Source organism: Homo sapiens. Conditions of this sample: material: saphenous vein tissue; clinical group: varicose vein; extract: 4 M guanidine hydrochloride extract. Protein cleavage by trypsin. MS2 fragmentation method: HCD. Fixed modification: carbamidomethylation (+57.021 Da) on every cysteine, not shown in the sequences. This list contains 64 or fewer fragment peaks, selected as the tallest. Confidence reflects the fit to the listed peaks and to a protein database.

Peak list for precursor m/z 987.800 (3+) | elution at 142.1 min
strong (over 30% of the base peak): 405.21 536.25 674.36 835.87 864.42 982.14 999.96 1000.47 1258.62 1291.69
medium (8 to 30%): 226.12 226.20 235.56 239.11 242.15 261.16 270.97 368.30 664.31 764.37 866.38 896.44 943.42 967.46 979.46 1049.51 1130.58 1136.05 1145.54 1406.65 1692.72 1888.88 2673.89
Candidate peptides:
1. RQIFEPGLGMEHCDTLNVSLQMGSNK (90%)
Modified residues: only the fixed ones
Chemical formula: C124H201N37O41S3
Calculated monoisotopic mass: 2960.3943 Da
Bond coverage: 9 of 25
Source protein: Calponin-1 (CNN1, P51911)
Neutral mass: 2960.378 Da
Matched peaks:
y2	261.16
y4	405.21
y5	536.25
y6	664.31
y8	864.42
y12	1291.69
b5	674.36
b11	1258.62
b14^2+	835.87
b17^2+	999.96
b18^2+	1049.51
precursor-NH3^3+	982.14
internal-QI	242.15